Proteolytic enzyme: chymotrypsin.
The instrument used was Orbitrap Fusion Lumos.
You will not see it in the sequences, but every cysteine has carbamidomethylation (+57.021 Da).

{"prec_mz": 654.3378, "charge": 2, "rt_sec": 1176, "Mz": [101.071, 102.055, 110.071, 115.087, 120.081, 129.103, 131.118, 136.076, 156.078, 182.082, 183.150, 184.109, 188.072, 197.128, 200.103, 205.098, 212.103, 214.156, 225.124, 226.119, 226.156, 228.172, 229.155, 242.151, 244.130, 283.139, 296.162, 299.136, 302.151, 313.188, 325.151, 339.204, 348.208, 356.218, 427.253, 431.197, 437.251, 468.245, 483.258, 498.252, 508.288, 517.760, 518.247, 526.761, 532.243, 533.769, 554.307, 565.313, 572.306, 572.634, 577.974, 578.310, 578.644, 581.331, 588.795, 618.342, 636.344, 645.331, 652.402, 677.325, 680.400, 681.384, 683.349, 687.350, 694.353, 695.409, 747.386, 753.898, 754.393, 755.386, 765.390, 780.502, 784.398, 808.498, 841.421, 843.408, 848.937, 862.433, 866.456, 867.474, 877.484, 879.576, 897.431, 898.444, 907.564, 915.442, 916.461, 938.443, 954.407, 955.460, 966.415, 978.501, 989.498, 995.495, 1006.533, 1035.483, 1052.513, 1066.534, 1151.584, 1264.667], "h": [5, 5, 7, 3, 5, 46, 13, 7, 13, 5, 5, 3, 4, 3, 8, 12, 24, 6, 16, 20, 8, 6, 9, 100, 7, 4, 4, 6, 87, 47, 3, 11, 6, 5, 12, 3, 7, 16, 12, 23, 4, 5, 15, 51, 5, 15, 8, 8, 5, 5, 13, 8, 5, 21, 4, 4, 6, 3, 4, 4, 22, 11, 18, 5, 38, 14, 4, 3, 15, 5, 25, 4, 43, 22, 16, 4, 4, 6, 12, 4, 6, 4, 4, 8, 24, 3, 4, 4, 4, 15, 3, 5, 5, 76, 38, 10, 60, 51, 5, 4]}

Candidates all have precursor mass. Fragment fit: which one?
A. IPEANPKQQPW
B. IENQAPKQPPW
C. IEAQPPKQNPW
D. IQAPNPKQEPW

Best fit: D

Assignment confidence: 99%
Identified fragments:
y1 205.10
y2 302.15
y3 431.20
y5 687.35
y6 784.40
y7 898.44
y8 995.50
y8++ 498.25
y9 1066.53
y9++ 533.77
b2 242.15
b3 313.19
b8 877.48
b9 1006.53
y10-H2O++ 588.80
b2-NH3 225.12
b3-NH3 296.16
b9-NH3 989.50
a2 214.16
p-H2O++ 645.33
int(APN) 283.14
int(PNPK) 437.25
int(PKQE) 483.26
int(PNPKQ) 565.31
int(PNPKQE) 694.35
immonium Q 101.07
immonium E 102.06